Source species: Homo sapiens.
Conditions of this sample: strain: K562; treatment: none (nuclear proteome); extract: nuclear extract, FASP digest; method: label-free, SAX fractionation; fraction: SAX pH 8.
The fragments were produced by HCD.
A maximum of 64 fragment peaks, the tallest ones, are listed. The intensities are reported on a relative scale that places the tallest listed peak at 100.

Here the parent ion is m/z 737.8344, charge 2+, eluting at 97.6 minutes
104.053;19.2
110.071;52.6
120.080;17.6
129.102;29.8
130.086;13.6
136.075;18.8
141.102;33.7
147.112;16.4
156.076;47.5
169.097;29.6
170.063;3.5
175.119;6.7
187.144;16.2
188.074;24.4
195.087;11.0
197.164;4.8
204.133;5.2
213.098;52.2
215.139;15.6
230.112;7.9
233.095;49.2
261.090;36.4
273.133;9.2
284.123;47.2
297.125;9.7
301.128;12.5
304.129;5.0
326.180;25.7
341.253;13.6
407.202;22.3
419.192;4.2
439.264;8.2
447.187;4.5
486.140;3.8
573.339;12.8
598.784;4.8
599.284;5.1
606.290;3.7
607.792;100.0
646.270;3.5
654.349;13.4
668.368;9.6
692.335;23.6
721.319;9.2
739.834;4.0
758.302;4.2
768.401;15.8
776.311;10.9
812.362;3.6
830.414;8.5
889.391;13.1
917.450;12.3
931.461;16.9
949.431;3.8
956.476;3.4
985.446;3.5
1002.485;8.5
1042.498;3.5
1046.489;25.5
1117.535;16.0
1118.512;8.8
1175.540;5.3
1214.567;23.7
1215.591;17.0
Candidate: MEPADYNSQIIGH
Assignment confidence: 99%
Also possible: none close
Theoretical neutral mass: 1473.6558 Da | Precursor error: -1.1 ppm | Source protein: Nuclear receptor subfamily 2 group C member 1 (NR2C1, P13056) | Position in protein: 589-601 | Protein's organism: Homo sapiens | Order not fixed by the main ion series: M1-E2, S8-Q9
Labelled peaks:
m/z 104.053: Imm-M
m/z 110.071: Imm-H
m/z 136.075: Imm-Y
m/z 141.102: int PA-CO
m/z 156.076: y1
m/z 169.097: int PA
m/z 195.087: y2-H2O
m/z 213.098: y2
m/z 233.095: a2
m/z 261.090: b2
m/z 284.123: int PAD
m/z 326.180: y3
m/z 439.264: y4
m/z 447.187: int PADY
m/z 598.784: y11-H2O^2
m/z 599.284: y11-NH3^2
m/z 607.792: y11^2
m/z 654.349: y6
m/z 768.401: y7
m/z 931.461: y8
m/z 1046.489: y9
m/z 1117.535: y10
m/z 1214.567: y11